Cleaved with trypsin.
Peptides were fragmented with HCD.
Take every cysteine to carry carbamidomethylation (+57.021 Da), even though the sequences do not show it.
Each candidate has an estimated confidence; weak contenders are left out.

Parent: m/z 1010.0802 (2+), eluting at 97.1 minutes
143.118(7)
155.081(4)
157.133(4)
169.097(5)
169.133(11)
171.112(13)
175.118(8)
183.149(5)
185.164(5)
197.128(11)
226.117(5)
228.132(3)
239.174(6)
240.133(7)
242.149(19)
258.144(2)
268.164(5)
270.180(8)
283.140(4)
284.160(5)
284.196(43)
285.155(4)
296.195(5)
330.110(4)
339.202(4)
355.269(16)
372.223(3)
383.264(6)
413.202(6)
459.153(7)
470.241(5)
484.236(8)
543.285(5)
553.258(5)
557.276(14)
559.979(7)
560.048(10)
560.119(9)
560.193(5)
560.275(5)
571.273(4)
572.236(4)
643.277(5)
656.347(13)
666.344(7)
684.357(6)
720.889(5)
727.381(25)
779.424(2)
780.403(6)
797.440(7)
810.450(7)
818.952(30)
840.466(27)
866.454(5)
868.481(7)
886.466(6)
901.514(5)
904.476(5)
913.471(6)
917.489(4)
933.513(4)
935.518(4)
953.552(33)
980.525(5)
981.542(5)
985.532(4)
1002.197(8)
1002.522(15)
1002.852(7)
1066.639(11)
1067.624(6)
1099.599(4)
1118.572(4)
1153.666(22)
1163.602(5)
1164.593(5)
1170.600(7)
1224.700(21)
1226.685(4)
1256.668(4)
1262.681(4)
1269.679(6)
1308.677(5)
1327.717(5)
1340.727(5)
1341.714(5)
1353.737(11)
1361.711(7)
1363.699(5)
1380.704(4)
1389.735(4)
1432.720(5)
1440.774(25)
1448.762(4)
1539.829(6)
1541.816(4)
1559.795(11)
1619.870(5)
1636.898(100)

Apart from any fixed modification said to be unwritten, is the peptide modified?
The answer is no.

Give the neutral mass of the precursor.
2018.146 Da, found by subtracting 1.00728 from the m/z and multiplying the difference by 2.

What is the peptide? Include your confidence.
#1 LGLVPVSEASIIIAVSSAHR | very strong

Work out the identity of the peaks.
a2	143.118
internal VP-CO	169.133
b2	171.112
y1	175.118
internal VP	197.128
internal AVS-H2O	240.133
internal AVS	258.144
internal GLV	270.180
internal PVS	284.160
b3	284.196
internal VPV	296.195
a4	355.269
b4	383.264
internal PVSE	413.202
y4	470.241
internal PVSEA	484.236
y5	557.276
internal PVSEAS	571.273
y6	656.347
y14++	720.889
y7	727.381
y16++	818.952
y8	840.466
y17++	868.481
b10-H2O	935.518
y9	953.552
y10	1066.639
y11	1153.666
y12	1224.700
y13	1353.737
y14	1440.774
y15	1539.829
y16-NH3	1619.870
y16	1636.898